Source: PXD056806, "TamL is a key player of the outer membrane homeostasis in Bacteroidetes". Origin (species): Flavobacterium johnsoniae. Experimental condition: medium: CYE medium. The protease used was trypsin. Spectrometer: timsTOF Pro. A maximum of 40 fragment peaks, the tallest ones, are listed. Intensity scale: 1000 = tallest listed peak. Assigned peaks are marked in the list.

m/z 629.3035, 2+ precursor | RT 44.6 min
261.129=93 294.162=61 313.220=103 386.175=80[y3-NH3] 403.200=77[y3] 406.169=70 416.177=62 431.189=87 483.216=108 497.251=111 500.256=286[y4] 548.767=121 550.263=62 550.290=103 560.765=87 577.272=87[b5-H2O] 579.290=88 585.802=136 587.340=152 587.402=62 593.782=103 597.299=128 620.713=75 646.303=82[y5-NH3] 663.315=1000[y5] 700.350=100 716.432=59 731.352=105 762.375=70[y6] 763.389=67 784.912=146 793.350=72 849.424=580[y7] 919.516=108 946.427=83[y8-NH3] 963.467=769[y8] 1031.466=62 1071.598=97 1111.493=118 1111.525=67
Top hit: FFNSVYPNNR
P(correct): 0.99
Mods: none
Formula: C58H80N16O16
Calculated mass: 1256.5938 Da
Mass error: -1.1 ppm
Share of listed intensity explained: 53%